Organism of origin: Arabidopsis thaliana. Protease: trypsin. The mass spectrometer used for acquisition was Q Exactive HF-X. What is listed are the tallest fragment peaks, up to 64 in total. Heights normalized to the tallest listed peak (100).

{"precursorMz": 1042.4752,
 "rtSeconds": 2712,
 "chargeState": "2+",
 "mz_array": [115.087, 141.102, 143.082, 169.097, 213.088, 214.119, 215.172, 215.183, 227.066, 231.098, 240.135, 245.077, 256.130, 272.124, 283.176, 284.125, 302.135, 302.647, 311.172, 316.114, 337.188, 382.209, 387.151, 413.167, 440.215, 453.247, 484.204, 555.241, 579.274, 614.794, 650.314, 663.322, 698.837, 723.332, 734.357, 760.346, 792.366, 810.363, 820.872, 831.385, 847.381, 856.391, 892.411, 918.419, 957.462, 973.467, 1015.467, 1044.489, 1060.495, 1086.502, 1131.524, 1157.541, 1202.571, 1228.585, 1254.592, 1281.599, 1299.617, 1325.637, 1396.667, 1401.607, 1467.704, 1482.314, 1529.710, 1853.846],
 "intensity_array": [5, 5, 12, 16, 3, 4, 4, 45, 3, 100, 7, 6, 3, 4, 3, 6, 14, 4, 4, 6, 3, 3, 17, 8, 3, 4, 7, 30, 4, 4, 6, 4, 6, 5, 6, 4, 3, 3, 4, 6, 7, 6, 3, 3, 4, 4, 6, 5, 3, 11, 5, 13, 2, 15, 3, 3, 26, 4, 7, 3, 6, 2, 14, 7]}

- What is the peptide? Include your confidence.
  AAEDPAPASSSSKDSPAAAAAPD, very high

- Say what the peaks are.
  231.098 -> y(2); 555.241 -> b(6); 387.151 -> b(4); 169.097 -> internal PA; 302.135 -> y(3); 1529.710 -> y(17); 143.082 -> b(2); 413.167 -> internal AEDP; 240.135 -> internal APA; 484.204 -> b(5); 847.381 -> b(19)-H2O^2; 1853.846 -> b(21); 856.391 -> b(19)^2; 284.125 -> y(3)-H2O; 245.077 -> internal ED; 316.114 -> internal AED; 115.087 -> a(2); 141.102 -> internal PA-CO; 723.332 -> b(8); 272.124 -> b(3); 311.172 -> internal PAAA; 214.119 -> internal AAA; 453.247 -> internal PAAAAA; 820.872 -> b(18)^2; 1401.607 -> b(15); 337.188 -> internal PAPA; 918.419 -> b(21)-H2O^2; 256.130 -> internal PAS; 810.363 -> b(9); 382.209 -> internal PAAAA; 213.088 -> y(2)-H2O; 227.066 -> internal ED-H2O